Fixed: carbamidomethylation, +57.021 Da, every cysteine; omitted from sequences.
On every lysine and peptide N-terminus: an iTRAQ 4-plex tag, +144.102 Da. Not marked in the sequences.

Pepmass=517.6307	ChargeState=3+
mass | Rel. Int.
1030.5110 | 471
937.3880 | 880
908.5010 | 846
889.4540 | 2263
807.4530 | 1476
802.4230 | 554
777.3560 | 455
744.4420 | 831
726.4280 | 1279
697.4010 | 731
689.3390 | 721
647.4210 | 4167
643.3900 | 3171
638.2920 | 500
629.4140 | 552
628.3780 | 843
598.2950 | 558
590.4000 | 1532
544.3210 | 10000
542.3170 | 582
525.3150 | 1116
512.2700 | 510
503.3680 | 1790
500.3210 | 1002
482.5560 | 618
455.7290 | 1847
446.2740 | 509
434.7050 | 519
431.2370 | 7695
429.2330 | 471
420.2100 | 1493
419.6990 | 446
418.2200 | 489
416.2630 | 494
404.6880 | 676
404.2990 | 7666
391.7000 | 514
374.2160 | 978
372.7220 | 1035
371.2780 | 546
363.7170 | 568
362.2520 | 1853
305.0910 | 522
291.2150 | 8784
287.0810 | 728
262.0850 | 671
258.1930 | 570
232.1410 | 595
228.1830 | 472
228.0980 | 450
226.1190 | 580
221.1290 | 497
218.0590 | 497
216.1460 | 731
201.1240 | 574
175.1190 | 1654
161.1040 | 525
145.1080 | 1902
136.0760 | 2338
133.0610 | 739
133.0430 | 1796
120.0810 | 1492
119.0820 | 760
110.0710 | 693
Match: ASAGLVTCGSVLK, secure
PTMs: only the fixed ones | Elemental formula: C61[13C]6H119N17[15N]2O20S | Error: -2.5 ppm | Intensity explained: 63% | Backbone bonds with an ion: 11 of 12 | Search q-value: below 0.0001 | Observed mass: 1549.870 Da | Order not shown by the fragments: S2-A3
Peak identities:
133.0430	imm C(cam)
145.1080	cleaved tag
201.1240	internal VT
216.1460	b1
218.0590	internal CG
262.0850	internal TC
287.0810	internal CGS-H2O
291.2150	y1
305.0910	internal CGS
374.2160	b3
404.2990	y2
431.2370	b4
503.3680	y3
544.3210	b5
590.4000	y4
629.4140	y5-H2O
643.3900	b6
647.4210	y5
726.4280	b7-H2O
744.4420	b7
807.4530	y6
908.5010	y7
1030.5110	b10-H2O

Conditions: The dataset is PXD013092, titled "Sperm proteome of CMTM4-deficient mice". Taxon: Mus musculus. Sample details: material: sperm; itraq mix: Cmtm4 knockout and wild type. Protein digestion was performed with trypsin. Spectra were acquired on Q Exactive.